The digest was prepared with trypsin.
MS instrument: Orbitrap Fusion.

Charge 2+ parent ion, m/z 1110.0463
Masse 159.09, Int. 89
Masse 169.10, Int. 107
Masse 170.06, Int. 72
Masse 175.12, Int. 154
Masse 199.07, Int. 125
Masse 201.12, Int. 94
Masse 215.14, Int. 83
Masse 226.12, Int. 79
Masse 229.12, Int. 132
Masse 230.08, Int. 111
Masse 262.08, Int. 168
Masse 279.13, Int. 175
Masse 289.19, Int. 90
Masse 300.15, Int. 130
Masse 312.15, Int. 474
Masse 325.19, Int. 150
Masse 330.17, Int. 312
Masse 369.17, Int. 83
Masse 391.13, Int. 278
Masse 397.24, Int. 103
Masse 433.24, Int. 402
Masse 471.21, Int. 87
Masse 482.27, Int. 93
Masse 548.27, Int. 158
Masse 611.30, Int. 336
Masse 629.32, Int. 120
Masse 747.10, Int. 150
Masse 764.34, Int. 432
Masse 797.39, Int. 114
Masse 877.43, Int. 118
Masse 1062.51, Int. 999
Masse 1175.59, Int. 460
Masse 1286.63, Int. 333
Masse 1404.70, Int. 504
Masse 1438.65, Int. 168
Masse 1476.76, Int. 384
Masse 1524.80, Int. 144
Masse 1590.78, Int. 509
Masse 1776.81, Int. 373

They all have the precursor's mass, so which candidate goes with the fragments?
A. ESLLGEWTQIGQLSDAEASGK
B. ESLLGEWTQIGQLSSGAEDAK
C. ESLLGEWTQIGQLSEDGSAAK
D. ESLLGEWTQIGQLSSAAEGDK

ESLLGEWTQIGQLSEDGSAAK, listed as C. Matches among the b and y ions: 9 for A, 9 for B, 11 for C and 9 for D.

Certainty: confident
Marked peaks:
159.09: imm W
199.07: b2-H2O
201.12: y2-NH3
289.19: y3
300.15: internal LGE
312.15: b3-H2O
330.17: b3
433.24: y5
482.27: b5-H2O
548.27: y6
611.30: b6-H2O
629.32: b6
764.34: y8
797.39: b7-H2O
877.43: y9
1062.51: y11
1175.59: y12
1286.63: y13-NH3
1404.70: y14
1590.78: y15